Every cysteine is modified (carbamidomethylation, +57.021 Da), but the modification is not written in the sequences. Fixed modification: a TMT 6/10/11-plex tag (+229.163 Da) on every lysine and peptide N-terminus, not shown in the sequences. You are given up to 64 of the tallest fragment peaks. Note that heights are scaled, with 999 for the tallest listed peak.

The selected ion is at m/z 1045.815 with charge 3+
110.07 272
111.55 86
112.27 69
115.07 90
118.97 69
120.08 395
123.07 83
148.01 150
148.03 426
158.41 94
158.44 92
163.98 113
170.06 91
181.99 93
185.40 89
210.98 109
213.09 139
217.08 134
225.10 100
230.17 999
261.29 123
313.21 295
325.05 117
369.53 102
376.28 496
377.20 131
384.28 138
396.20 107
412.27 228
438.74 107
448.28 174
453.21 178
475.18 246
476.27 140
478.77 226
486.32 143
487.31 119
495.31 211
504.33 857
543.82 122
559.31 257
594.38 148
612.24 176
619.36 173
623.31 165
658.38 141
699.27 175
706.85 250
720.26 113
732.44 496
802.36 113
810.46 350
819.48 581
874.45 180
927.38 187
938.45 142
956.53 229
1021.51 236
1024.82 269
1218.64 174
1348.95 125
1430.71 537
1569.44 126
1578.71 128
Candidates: {"M[+15.9949]VM[+15.9949]VSEFFNEDDPDFDHSLDQK": 0.99}
Modified residues: oxidation on M1 and oxidation on M3
Elemental formula: C131[13C]8H205N29[15N]2O47S2
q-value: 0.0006
Neutral mass: 3134.423 Da
Fragment ions:
| m/z | ion |
|---|---|
| 110.07 | immonium H |
| 120.08 | immonium F |
| 213.09 | DP internal |
| 217.08 | SE internal |
| 225.10 | HS internal |
| 230.17 | cleaved tag |
| 376.28 | y1 |
| 377.20 | b1 |
| 412.27 | b2-CH4SO |
| 448.28 | a2 |
| 453.21 | DHSL internal |
| 475.18 | DPDF internal |
| 476.27 | b2 |
| 478.77 | y6++ |
| 486.32 | y2-H2O |
| 487.31 | y2-NH3 |
| 504.33 | y2 |
| 559.31 | b3-CH4SO |
| 612.24 | PDFDH internal |
| 619.36 | y3 |
| 623.31 | b3 |
| 658.38 | b4-CH4SO |
| 699.27 | PDFDHS internal |
| 706.85 | y10-H2O++ |
| 732.44 | y4 |
| 819.48 | y5 |
| 874.45 | b6-CH4SO |
| 938.45 | b6 |
| 956.53 | y6 |
| 1218.64 | y8 |
| 1430.71 | y10 |

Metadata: Protease used: trypsin. MS/MS acquired on Orbitrap Fusion Lumos.